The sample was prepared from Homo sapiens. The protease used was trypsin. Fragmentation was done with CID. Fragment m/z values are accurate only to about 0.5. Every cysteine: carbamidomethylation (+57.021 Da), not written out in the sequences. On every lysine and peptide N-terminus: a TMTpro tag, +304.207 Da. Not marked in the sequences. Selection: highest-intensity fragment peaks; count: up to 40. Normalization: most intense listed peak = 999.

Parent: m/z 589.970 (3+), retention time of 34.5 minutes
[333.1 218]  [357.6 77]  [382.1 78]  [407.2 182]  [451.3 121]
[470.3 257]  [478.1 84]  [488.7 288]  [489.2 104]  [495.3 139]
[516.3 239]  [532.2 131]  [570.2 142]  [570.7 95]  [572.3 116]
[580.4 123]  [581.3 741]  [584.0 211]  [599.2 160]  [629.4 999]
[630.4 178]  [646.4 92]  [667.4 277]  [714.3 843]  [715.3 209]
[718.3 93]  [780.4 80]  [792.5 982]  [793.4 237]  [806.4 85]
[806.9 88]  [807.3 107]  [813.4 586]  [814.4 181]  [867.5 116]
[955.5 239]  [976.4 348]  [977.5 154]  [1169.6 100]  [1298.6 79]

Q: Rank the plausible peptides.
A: GPGLYYVDEHGTR
Match probability: 99%
Also possible: none in contention

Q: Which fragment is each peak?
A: 333.1: y_3; 470.3: y_4; 599.2: y_5; 714.3: y_6; 357.6: y_6^2; 813.4: y_7; 407.2: y_7^2; 976.4: y_8; 488.7: y_8^2; 570.2: y_9^2; 516.3: b_3; 629.4: b_4; 792.5: b_5; 955.5: b_6; 478.1: b_6^2; 1169.6: b_8; 1298.6: b_9; 718.3: b_10^2; 581.3: y_5-H2O; 646.4: y_11-H2O^2; 584.0: p-H2O^3; 630.4: b_4 13C; 715.3: y_6 13C; 793.4: b_5 13C; 814.4: y_7 13C; 977.5: y_8 13C

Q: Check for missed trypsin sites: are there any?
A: No missed sites.